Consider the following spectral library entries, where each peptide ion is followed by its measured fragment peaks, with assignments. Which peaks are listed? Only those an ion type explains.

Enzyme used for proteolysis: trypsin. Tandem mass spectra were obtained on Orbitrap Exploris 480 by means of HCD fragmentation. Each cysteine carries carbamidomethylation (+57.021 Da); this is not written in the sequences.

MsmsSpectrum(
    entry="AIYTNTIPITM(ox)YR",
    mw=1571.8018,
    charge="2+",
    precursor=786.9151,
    data=[(136.076, 504, "immonium Y"), (157.134, 306, "a2"), (175.119, 93, "y1"), (185.129, 244, "b2"), (198.087, 39, "int TN-H2O"), (216.098, 83, "int TN"), (237.123, 71, "int YT-CO"), (247.107, 36, "int YT-H2O"), (265.118, 89, "int YT"), (299.135, 86, "int TNT-H2O"), (317.146, 58, "int TNT"), (348.192, 69, "b3"), (361.149, 37, "int YTN-H2O"), (379.160, 39, "int YTN"), (431.229, 34, "b4-H2O"), (449.240, 50, "b4"), (480.210, 62, "int YTNT"), (586.262, 44, "y4"), (646.319, 93, "b6-H2O"), (664.330, 39, "b6"), (732.404, 813, "y6-CH4SO"), (779.378, 46, "y6-NH3"), (796.402, 999, "y6"), (845.488, 124, "y7-CH4SO"), (909.487, 129, "y7"), (946.534, 127, "y8-CH4SO"), (1010.534, 120, "y8"), (1060.579, 150, "y9-CH4SO"), (1106.569, 75, "y9-H2O"), (1107.555, 37, "y9-NH3"), (1124.571, 130, "y9"), (1161.627, 147, "y10-CH4SO"), (1225.623, 107, "y10"), (1324.689, 73, "y11-CH4SO"), (1388.685, 35, "y11")]
)
Certainty: 90%

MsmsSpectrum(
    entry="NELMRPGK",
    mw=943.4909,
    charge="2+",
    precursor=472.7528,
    data=[(129.102, 149, "y1-H2O"), (204.135, 159, "y2"), (216.098, 550, "a2"), (226.082, 176, "b2-H2O"), (244.092, 412, "b2"), (301.188, 214, "y3"), (357.178, 79, "b3"), (406.726, 210, "y7-H2O²⁺"), (457.288, 209, "y4"), (588.329, 773, "y5"), (644.314, 106, "b5"), (701.413, 999, "y6"), (830.446, 181, "y7")]
)
Certainty: 99%